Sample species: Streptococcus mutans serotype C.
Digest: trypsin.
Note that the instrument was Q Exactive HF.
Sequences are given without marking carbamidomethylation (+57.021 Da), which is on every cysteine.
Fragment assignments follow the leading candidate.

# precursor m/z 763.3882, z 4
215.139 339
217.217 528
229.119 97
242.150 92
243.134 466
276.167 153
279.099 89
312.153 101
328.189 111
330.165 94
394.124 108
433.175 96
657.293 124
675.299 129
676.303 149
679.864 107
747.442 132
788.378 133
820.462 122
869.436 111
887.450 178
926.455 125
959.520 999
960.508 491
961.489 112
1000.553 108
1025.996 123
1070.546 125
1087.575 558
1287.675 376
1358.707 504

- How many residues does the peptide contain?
  A total of 27 residues.

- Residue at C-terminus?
  Arginine, i.e. R.

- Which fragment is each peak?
  276.167 (y2), 747.442 (y6), 959.520 (y8), 1087.575 (y9), 1287.675 (y11), 1358.707 (y12), 679.864 (y12^2), 961.489 (y17^2), 1025.996 (y18^2), 243.134 (b2), 330.165 (b3), 675.299 (b6), 788.378 (b7), 887.450 (b8), 1000.553 (b9), 1070.546 (y9-NH3), 312.153 (b3-H2O), 657.293 (b6-H2O), 869.436 (b8-H2O), 215.139 (a2), 229.119 (int DL), 242.150 (int IQ), 279.099 (int DY), 394.124 (int DDY), 433.175 (int SMVD)

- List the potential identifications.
    IESMVDLVIEADDYVASIQPDKTIETR (99%)